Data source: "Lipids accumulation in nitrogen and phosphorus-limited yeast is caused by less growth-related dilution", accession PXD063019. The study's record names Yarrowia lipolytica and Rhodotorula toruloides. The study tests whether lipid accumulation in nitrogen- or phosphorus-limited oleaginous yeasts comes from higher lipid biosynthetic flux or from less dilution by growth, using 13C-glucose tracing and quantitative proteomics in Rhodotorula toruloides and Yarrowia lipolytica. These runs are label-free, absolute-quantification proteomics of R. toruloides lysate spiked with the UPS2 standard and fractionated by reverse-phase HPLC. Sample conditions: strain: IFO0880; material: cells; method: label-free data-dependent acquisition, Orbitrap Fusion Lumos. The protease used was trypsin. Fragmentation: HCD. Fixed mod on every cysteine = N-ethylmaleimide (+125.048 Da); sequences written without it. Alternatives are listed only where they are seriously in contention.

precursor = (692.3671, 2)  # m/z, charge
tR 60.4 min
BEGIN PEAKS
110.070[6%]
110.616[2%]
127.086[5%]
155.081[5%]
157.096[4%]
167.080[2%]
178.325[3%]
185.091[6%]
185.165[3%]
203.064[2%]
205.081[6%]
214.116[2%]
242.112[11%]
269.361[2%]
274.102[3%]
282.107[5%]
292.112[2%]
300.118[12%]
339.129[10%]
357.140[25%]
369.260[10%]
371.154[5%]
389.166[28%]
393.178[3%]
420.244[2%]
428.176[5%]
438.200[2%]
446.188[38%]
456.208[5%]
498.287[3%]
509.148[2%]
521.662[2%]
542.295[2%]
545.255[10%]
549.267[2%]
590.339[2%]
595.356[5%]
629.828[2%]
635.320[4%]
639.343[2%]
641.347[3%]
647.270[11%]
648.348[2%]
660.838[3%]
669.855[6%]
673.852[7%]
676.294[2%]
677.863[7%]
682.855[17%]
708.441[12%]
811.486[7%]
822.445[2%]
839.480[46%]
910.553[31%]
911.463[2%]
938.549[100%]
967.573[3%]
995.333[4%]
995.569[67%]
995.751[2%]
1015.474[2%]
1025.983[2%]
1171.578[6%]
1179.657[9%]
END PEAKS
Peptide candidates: {"LVRPELMVGPSDA": 0.99}
Calculated monoisotopic mass: 1382.7228 Da
Mass error: -2.3 ppm
Backbone bonds with an ion: 9 of 12
Species: Rhodotorula toruloides
Precursor neutral mass: 1382.720 Da
Order not shown by the fragments: L1-V2, P4-E5, D12-A13
Peak assignments: y2 205.081; y3 292.112; y4 389.166; y5 446.188; y6 545.255; y7 676.294; y10 1015.474; y11 1171.578; b3 369.260; b5 595.356; b6 708.441; b7 839.480; b7^2 420.244; b8 938.549; b9 995.569; b9^2 498.287; b11 1179.657; y3-H2O 274.102; y4-H2O 371.154; y5-H2O 428.176; b7-NH3 822.445; a2 185.165; a7 811.486; a8 910.553; a9 967.573; int GP-CO 127.086; int GP 155.081; int VG 157.096; int PS-H2O 167.080; int PS 185.091; int SD 203.064; int GPS 242.112; int PSD-H2O 282.107; int PSD 300.118; int GPSD 357.140